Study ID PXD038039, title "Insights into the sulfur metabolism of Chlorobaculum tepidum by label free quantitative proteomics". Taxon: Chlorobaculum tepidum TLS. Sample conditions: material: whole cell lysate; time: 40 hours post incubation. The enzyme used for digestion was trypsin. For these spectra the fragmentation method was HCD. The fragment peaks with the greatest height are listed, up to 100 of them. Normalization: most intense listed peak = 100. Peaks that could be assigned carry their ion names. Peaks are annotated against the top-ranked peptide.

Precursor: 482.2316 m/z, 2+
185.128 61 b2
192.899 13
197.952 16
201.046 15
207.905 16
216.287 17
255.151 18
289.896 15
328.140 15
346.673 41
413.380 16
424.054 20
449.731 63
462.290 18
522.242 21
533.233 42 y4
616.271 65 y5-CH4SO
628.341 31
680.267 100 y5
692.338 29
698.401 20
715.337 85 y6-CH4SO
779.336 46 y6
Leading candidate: ALVM(ox)NEDR [fairly high, 90%]
PTMs: oxidation on M4
Theoretical neutral mass: 962.4491 Da
Bonds covered: 3 of 7
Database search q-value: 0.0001
Source protein: Uncharacterized protein (CT1804, Q8KBI3)
Organism: Chlorobaculum tepidum